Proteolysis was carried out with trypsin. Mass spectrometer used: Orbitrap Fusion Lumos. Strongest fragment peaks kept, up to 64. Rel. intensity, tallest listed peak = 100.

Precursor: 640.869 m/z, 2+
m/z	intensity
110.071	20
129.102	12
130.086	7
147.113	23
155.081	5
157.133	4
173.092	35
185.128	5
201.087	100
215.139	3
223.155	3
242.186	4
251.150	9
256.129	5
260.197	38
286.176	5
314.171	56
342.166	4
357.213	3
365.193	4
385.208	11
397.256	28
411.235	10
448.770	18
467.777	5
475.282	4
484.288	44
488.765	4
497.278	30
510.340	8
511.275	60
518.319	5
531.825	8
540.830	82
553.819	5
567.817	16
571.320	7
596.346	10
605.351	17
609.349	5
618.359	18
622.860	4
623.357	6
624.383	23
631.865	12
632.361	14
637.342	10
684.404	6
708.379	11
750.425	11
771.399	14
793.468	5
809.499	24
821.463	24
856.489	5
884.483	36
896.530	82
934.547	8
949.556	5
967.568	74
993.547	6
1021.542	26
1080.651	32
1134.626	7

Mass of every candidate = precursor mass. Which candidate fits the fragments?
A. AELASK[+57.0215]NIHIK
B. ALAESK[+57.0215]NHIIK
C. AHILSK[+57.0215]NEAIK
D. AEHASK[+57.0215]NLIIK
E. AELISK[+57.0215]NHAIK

Answer A: AELASK[+57.0215]NIHIK. Count of matched b and y ions: 22 for A, 15 for B, 9 for C, 10 for D and 13 for E.

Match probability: 90%
Peak assignments: 110.07 Imm-H, 129.10 y1-H2O+, 130.09 y1-NH3+, 147.11 y1+, 157.13 int(LA-CO), 173.09 a2+, 185.13 int(LA), 201.09 b2+, 223.16 int(IH-CO), 242.19 y2-H2O+, 251.15 int(IH), 260.20 y2+, 286.18 a3+, 314.17 b3+, 357.21 a4+, 365.19 int(NIH), 385.21 b4+, 397.26 y3+, 448.77 y7++, 475.28 y8-H2O++, 484.29 y8++, 510.34 y4+, 511.28 b9++, 531.83 y9-H2O++, 540.83 y9++, 567.82 b10++, 596.35 y10-H2O++, 605.35 y10++, 624.38 y5+, 631.87 p-H2O++, 632.36 p-NH3++, 771.40 b7+, 809.50 y6+, 856.49 a8+, 884.48 b8+, 896.53 y7+, 949.56 y8-H2O+, 967.57 y8+, 993.55 a9+, 1021.54 b9+, 1080.65 y9+, 1134.63 b10+